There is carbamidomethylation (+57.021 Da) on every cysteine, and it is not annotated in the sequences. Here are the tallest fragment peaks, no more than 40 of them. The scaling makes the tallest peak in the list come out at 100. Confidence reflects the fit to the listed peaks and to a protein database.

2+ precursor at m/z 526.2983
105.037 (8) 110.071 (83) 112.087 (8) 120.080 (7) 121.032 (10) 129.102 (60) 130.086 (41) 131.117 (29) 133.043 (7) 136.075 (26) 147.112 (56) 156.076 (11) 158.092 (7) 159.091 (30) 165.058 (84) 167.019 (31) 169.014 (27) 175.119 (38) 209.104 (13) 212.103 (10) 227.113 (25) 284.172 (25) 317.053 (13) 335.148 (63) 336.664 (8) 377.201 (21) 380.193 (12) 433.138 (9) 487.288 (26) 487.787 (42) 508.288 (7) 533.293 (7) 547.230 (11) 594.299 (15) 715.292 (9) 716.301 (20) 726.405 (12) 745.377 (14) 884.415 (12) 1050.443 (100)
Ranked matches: unidentified

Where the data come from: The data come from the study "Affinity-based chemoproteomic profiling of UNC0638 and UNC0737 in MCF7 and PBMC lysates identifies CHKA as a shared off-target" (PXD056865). The sample was taken from Homo sapiens. Conditions of this sample: strain: peripheral blood mononuclear cells; material: whole cell lysate; extract: affinity pull-down on immobilised UNC0965 (biotinylated UNC0638). Digestion of the proteins employed trypsin. Instrument used: Q Exactive. Processing: isotope clusters collapsed and converted to charge 1; other peaks left as measured.